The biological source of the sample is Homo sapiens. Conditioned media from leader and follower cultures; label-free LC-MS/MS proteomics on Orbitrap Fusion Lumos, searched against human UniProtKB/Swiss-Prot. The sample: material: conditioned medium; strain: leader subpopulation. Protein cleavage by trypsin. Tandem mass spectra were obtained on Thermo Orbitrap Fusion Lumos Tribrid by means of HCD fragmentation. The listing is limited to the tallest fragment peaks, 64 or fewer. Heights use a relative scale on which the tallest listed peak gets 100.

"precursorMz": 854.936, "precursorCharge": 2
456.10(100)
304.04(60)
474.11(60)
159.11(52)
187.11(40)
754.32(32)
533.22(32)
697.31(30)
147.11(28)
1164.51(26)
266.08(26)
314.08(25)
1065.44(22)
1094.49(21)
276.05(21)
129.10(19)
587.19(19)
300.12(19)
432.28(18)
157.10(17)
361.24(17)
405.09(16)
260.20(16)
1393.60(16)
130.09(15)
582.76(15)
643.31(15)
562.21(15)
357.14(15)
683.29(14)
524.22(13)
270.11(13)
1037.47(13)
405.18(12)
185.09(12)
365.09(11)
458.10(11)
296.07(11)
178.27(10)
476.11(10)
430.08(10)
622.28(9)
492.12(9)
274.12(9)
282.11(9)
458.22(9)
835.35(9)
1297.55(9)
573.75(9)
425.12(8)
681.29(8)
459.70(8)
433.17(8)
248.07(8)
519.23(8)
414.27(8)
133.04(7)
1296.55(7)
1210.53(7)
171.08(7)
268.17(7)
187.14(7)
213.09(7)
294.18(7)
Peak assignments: 147.11 -> y1 | 260.20 -> y2 | 361.24 -> y3 | 432.28 -> y4 | 185.09 -> b2 | 835.35 -> b8 | 1065.44 -> b10 | 533.22 -> b10(2+) | 1164.51 -> b11 | 582.76 -> b11(2+) | 129.10 -> y1-H2O | 130.09 -> y1-NH3 | 414.27 -> y4-H2O | 458.22 -> b5-H2O | 459.70 -> b9-H2O(2+) | 524.22 -> b10-H2O(2+) | 573.75 -> b11-H2O(2+) | 157.10 -> a2 | 133.04 -> imm. C(cam)
Rank 1: SPGPHC(+57.02)AQTEVIATLK (almost certain)
Modified residues: carbamidomethylation on C6
Molecular formula: C73H121N21O24S
Matched intensity: 27%
Measured neutral mass: 1707.857 Da
Order taken from the database: S1-P2, G3-Q8, T9-E10